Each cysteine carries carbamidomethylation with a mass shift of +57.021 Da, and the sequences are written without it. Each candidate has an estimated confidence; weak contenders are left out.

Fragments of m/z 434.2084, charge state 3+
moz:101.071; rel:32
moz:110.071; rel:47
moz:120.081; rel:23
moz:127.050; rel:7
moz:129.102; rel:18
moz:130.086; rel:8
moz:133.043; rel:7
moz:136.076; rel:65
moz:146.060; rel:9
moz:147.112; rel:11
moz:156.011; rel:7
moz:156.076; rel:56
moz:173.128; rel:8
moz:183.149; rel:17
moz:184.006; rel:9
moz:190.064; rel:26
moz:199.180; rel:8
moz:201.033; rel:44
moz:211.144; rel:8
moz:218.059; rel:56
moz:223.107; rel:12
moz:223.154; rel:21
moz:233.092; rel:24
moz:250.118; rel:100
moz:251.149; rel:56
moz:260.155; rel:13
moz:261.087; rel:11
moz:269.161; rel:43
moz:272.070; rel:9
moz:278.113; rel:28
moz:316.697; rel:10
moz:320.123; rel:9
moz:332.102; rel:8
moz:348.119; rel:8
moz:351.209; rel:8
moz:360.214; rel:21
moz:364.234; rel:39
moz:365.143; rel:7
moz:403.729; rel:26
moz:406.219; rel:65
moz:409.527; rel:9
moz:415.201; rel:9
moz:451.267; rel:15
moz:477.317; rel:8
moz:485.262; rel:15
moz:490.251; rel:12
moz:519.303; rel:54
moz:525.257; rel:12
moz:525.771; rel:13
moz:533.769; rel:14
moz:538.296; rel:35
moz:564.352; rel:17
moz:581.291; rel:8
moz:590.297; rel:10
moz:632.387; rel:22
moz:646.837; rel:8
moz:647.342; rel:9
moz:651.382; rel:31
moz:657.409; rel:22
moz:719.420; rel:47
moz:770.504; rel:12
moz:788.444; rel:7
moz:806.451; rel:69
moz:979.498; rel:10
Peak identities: {"immonium H": 110.071, "immonium C(cam)": 133.043, "immonium Y": 136.076, "y1": 156.076, "a2": 190.064, "b2": 218.059, "int(NY-CO)": 250.118, "y2-H2O": 251.149, "y4 2+": 260.155, "y2": 269.161, "int(NY)": 278.113, "y5 2+": 316.697, "b3": 332.102, "y6-H2O 2+": 351.209, "y6 2+": 360.214, "int(LLH)": 364.234, "int(NYS)": 365.143, "y7 2+": 403.729, "y3": 406.219, "y10 3+": 415.201, "int(SLLH)": 451.267, "int(LLHI)": 477.317, "y8 2+": 485.262, "y4": 519.303, "y9-NH3 2+": 533.769, "y5": 632.387, "y6": 719.420, "y7-H2O": 788.444, "y7": 806.451}
Best hit: GCNYSSLLHIH
Posterior probability: 0.99
Next best: -
PTMs: only the fixed ones; Theoretical neutral mass: 1299.6030 Da; Error: +0.3 ppm; Intensity explained: 65%; Precursor neutral mass: 1299.603 Da; Peptide ends: one end was not made by the enzyme

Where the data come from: Experimental condition: run type: standard; material: synthetic tryptic peptide pool. Acquired on Orbitrap Fusion ETD with HCD. The peptides are synthetic standards.